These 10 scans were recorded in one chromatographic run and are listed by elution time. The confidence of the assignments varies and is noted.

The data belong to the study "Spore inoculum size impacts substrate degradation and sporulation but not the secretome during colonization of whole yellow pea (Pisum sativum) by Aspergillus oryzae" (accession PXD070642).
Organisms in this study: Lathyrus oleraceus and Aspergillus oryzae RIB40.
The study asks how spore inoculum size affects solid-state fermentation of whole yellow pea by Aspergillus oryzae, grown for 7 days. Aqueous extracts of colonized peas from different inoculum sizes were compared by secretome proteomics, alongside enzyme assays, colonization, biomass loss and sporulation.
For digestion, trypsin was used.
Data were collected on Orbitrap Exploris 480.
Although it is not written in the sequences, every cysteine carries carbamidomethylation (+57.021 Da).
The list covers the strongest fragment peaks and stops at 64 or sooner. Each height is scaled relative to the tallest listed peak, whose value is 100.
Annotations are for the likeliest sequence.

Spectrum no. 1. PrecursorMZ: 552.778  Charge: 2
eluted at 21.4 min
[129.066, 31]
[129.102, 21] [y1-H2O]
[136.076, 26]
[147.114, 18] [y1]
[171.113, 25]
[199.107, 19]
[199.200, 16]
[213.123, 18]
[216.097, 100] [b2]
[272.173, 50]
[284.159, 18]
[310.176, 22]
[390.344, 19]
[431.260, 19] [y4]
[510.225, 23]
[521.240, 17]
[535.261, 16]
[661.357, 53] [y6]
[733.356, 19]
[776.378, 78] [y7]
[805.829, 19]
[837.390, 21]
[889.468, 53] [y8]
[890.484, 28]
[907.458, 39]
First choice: TNLDTEGQVK
Estimated confidence: strong, 90%
Other possibilities: none
Matched intensity: 44% | Neutral mass: 1103.541 Da | Order not fixed by the main ion series: T1-N2, T5-E6, G7-V9

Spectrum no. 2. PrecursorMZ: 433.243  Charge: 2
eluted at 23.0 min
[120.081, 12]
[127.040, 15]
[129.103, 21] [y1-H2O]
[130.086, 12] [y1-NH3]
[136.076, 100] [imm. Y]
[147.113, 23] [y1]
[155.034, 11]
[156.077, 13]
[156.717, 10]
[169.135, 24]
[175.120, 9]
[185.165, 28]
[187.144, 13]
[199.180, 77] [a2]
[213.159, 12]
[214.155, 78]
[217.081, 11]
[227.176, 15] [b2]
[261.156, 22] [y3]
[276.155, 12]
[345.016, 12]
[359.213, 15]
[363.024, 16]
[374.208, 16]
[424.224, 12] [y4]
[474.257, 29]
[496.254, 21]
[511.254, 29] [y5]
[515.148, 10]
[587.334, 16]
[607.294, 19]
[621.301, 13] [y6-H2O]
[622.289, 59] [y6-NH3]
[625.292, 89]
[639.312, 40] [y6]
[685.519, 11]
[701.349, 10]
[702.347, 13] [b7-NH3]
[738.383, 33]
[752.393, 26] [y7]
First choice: LIQSYGGK
Estimated confidence: very strong, 98%
Other possibilities: none
Matched intensity: 46% | Neutral mass: 864.471 Da | Order not fixed by the main ion series: none

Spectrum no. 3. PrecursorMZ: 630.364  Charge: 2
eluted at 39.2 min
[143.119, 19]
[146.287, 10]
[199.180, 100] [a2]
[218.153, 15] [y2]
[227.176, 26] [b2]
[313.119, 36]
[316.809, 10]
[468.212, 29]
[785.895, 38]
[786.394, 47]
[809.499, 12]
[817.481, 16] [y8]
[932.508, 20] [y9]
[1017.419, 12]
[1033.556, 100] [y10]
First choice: LITDTAQVTVAK
Estimated confidence: strong, 90%
Other possibilities: none
Matched intensity: 56% | Neutral mass: 1258.713 Da | Order not fixed by the main ion series: T5-V10, A11-K12

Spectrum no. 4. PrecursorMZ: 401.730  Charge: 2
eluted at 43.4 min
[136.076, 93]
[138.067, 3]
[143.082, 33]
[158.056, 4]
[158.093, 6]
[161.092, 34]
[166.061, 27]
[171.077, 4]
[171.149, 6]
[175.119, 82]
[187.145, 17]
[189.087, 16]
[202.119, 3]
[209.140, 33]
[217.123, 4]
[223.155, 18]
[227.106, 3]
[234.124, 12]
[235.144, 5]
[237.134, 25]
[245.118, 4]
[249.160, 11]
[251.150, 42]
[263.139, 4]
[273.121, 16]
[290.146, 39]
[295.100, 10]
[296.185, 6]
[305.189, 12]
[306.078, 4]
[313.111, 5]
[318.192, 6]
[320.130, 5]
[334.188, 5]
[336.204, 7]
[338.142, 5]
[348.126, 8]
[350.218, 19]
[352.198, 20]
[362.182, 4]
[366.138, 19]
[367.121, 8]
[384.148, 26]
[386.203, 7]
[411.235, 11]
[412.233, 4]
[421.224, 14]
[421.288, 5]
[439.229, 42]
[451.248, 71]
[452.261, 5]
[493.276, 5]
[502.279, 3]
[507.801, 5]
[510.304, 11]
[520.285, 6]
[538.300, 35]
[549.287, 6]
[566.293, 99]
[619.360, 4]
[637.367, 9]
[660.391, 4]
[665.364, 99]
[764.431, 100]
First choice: no confident match
Neutral mass: 801.445 Da
Seems to contain ions of: STIHVVYLDR/3 at m/z 401.55, with y1 175.119, b2 189.087, y2 290.146, b4 439.229, b5 538.300, y4 566.293, b6 637.367, y5 665.364, y6 764.431

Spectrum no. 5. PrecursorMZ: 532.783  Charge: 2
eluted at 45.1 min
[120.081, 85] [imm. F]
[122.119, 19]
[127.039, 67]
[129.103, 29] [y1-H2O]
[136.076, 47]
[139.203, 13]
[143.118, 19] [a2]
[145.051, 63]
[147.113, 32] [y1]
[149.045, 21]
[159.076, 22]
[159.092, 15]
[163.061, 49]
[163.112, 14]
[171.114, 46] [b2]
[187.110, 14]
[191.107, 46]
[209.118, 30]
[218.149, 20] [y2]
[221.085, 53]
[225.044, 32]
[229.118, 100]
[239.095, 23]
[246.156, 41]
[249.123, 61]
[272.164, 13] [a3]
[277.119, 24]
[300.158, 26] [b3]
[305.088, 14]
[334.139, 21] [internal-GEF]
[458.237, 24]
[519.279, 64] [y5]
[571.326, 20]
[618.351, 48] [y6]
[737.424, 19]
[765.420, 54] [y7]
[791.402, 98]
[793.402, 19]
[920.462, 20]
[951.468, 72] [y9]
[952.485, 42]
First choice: LGEFVSDVAK
Estimated confidence: strong, 95%
Other possibilities: none
Matched intensity: 34% | Neutral mass: 1063.551 Da | Order not fixed by the main ion series: S6-V8

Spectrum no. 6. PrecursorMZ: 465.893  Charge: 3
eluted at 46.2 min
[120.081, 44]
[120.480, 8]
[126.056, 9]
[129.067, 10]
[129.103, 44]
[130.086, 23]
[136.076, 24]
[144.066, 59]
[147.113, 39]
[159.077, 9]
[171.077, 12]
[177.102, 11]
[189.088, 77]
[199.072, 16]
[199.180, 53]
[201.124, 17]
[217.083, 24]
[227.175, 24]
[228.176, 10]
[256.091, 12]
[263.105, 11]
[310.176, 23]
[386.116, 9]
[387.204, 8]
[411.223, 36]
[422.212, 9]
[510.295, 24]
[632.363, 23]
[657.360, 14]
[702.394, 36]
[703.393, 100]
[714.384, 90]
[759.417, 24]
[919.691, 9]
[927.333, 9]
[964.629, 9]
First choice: no peptide assigned
Neutral mass: 1394.657 Da

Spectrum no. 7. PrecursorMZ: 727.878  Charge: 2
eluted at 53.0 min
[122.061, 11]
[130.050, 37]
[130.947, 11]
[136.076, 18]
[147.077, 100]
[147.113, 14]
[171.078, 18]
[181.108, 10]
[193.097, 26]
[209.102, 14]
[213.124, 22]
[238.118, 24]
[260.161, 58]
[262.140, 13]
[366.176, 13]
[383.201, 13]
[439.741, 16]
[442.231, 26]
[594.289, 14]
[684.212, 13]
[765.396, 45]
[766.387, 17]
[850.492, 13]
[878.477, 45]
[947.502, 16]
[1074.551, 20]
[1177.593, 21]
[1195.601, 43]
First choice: unknown
Neutral mass: 1453.741 Da

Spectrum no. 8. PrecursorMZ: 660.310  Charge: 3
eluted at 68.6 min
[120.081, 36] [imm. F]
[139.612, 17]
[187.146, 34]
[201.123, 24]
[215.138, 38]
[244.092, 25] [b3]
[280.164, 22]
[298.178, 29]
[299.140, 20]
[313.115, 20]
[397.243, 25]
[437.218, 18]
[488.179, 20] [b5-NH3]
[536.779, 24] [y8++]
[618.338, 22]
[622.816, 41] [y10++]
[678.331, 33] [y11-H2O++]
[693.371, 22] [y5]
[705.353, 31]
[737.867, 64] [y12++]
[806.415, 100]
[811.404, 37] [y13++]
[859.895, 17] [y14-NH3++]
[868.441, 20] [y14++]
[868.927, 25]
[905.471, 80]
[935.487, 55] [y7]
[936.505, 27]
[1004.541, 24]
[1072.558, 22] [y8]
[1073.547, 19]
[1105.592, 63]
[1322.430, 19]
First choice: GGENFTETAHEIELEFR
Estimated confidence: strong, 90%
Other possibilities: none
Matched intensity: 39% | Neutral mass: 1977.908 Da | Order not fixed by the main ion series: G1-E3, T6-E7, T8-A9, E11-I12, E13-R17

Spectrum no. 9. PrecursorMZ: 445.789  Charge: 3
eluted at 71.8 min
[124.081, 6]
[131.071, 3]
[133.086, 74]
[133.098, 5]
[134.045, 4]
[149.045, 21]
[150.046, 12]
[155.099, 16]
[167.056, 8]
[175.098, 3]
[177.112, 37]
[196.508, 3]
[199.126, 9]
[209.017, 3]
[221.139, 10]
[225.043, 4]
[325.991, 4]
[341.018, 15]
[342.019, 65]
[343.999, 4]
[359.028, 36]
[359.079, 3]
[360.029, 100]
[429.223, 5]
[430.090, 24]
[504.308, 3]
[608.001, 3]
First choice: none found
Neutral mass: 1334.345 Da

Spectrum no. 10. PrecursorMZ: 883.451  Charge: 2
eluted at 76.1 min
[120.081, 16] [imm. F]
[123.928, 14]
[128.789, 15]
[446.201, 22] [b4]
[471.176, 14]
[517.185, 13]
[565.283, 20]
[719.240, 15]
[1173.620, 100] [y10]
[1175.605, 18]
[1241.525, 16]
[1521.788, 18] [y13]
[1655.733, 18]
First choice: FPNSFPSLNPVDIYR
Estimated confidence: weak, 60%
Other possibilities: none
Neutral mass: 1764.887 Da